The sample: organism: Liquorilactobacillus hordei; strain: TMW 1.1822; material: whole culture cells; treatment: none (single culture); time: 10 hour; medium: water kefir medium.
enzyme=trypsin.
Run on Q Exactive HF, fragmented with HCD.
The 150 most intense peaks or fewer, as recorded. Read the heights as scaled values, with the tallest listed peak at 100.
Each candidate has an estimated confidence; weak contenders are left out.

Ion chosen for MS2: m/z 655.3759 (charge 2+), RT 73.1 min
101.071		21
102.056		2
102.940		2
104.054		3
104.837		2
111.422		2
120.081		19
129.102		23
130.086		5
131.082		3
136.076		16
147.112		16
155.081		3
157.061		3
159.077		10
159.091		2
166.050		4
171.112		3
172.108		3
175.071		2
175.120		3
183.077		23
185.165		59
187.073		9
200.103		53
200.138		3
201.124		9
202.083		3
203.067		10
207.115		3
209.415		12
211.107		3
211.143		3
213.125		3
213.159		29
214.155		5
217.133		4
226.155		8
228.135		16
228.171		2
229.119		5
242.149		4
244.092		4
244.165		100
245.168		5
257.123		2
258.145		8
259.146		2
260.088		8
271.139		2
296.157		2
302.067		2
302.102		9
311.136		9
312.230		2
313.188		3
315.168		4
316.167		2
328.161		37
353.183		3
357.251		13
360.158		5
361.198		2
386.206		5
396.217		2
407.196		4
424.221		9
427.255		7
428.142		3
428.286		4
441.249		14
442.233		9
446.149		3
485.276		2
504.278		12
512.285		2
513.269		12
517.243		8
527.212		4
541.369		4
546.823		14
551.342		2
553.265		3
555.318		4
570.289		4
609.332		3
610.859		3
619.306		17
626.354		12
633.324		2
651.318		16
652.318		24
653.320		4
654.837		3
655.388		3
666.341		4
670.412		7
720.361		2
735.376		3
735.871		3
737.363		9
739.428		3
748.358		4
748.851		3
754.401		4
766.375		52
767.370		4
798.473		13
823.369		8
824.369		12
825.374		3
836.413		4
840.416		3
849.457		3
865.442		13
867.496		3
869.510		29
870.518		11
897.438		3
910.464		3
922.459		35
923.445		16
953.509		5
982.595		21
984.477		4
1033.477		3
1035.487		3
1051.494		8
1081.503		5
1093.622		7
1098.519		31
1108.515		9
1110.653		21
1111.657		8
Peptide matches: {"AQQLAQELAIPK": "high"}
Mods: none
Theoretical neutral mass: 1308.7402 Da
Precursor error: -2.2 ppm
Explained intensity: 42%
Bonds covered: 10 of 11
Ion assignments:
y1 147.112
y2 244.165
y3 357.251
y4 428.286
y5 541.369
y6 670.412
y7 798.473
y8 869.510
y9 982.595
y10 1110.653
b2 200.103
b3 328.161
b4 441.249
b5 512.285
b9 953.509
y1-H2O 129.102
y1-NH3 130.086
y2-H2O 226.155
y10-NH3 1093.622
y10-H2O(2+) 546.823
y11-H2O(2+) 610.859
b2-NH3 183.077
b3-NH3 311.136
b4-NH3 424.221
b8-NH3 865.442
a2 172.108
internal QLA 313.188
internal ELAI 427.255
internal LAQE 442.233
Imm-Q 101.071
Imm-E 102.056
y2+i 245.168
y8+i 870.518
y10+i 1111.657